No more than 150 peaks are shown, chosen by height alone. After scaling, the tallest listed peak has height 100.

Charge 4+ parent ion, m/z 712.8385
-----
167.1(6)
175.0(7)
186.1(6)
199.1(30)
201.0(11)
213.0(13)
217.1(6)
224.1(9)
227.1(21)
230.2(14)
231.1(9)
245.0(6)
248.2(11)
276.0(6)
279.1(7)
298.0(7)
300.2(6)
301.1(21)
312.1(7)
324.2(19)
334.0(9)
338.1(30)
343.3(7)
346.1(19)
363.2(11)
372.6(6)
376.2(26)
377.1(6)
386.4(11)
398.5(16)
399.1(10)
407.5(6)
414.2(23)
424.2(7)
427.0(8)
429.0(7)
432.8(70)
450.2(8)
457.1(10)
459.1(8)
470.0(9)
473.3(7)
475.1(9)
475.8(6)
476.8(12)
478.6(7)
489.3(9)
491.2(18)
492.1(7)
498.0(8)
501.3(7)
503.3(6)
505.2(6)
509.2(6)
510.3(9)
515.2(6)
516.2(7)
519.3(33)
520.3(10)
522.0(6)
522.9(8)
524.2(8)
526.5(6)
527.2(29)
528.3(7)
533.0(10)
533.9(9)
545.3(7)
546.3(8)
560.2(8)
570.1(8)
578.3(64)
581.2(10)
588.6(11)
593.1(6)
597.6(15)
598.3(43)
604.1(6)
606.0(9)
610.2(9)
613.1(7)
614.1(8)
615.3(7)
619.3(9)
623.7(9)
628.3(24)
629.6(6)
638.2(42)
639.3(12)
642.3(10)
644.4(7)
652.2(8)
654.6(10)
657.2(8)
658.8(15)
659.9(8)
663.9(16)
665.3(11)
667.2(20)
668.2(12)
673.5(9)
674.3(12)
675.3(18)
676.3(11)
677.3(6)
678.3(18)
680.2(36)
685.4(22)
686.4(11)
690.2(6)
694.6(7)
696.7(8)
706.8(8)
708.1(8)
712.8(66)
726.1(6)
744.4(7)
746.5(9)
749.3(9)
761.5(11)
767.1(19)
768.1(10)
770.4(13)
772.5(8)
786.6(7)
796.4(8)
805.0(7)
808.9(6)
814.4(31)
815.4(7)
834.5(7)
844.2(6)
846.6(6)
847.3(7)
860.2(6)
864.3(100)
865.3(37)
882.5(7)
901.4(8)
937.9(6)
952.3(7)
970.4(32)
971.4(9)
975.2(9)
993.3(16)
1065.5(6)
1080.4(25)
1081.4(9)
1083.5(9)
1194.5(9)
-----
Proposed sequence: (+229.16)-AILASESS(+79.97)IETEDLSEPEFQSTR - 40% or (+229.16)-AILASESSIET(+79.97)EDLSEPEFQSTR - 30% or (+229.16)-AILASES(+79.97)SIETEDLSEPEFQSTR - 20% or (+229.16)-AILASESSIETEDLS(+79.97)EPEFQSTR - 5%
From protein: KICSTOR complex protein SZT2 (SZT2, Q5T011)
Peak identities for the first candidate: 175.0 (y1), 276.0 (y2), 301.1 (b1), 346.1 (y3-NH3), 363.2 (y3), 414.2 (b2), 432.8 (y7++), 491.2 (y4), 492.1 (y4 M+1), 527.2 (b3), 528.3 (b3 M+1), 598.3 (b4), 638.2 (y5), 639.3 (y5 M+1), 685.4 (b5), 686.4 (b5 M+1), 749.3 (y6-H2O), 767.1 (y6), 768.1 (y6 M+1), 796.4 (b6-H2O), 814.4 (b6), 815.4 (b6 M+1), 834.5 (y14++), 847.3 (y7-NH3), 864.3 (y7), 865.3 (y7 M+1), 901.4 (b7), 970.4 (b8-H3PO4), 971.4 (b8-H3PO4 M+1), 993.3 (y8), 1080.4 (y9), 1081.4 (y9 M+1), 1083.5 (b9-H3PO4), 1194.5 (b20-H3PO4++)

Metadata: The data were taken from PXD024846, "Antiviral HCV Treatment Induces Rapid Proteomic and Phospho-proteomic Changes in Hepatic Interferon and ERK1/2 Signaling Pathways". The sample derives from Homo sapiens. The sample: material: liver biopsy; clinical group: chronic hepatitis C virus infection; treatment: before and after direct-acting antiviral therapy mixed in TMT plex. Measurements were performed with Orbitrap Fusion as the instrument. Fragment masses are of low resolution, good to about 0.5 m/z.